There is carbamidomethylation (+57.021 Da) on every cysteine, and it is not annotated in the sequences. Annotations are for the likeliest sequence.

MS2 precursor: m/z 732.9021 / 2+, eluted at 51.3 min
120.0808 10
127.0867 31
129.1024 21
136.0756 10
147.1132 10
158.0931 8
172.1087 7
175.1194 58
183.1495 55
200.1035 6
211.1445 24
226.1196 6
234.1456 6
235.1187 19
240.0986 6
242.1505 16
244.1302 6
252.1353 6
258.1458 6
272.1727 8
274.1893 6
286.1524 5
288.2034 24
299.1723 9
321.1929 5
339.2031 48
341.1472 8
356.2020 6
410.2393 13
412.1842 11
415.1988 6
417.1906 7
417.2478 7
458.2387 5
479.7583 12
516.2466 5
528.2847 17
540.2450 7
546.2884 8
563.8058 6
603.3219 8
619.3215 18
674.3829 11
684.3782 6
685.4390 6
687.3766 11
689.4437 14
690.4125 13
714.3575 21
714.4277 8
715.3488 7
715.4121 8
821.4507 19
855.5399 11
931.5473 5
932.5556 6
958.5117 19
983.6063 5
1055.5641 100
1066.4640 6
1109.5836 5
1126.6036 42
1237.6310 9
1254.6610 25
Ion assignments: 120.0808 [F immonium] | 158.0931 [y1-NH3] | 172.1087 [int QA-CO] | 175.1194 [y1] | 183.1495 [a2] | 200.1035 [int QA] | 211.1445 [b2] | 235.1187 [int PH] | 242.1505 [int IQ] | 258.1458 [int KE] | 288.2034 [y2] | 321.1929 [b3-H2O] | 339.2031 [b3] | 410.2393 [b4] | 417.2478 [y3] | 479.7583 [y7++] | 528.2847 [y8++] | 546.2884 [y4] | 563.8058 [y9++] | 619.3215 [y10-NH3++] | 674.3829 [y5] | 684.3782 [y11++] | 821.4507 [y6] | 958.5117 [y7] | 1055.5641 [y8] | 1109.5836 [y9-NH3] | 1126.6036 [y9] | 1237.6310 [y10-NH3] | 1254.6610 [y10]
Proposed sequence: PIQAPHFKEELR
Probability correct: 99%
Could also be: n/a
Chemical formula: C67H105N19O18
Mass error: +0.8 ppm
Intensity explained: 66%
Species: Homo sapiens
Observed mass: 1463.790 Da

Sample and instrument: The analysed material came from Homo sapiens. Proteins from tissues or cells fractionated by SDS-PAGE (gel bands) or tryptic peptides fractionated by basic pH reversed-phase chromatography; fractions analysed by LC-MS/MS on LTQ Orbitrap Velos or Elite with high-resolution MS and MS/MS. The sample: clinical group: histologically normal; time: fetal; material: heart; extract: basic reversed-phase peptide fractionation; method: basic reversed-phase fractionation, LTQ Orbitrap Elite; fraction: 18. MS2 fragmentation method: HCD.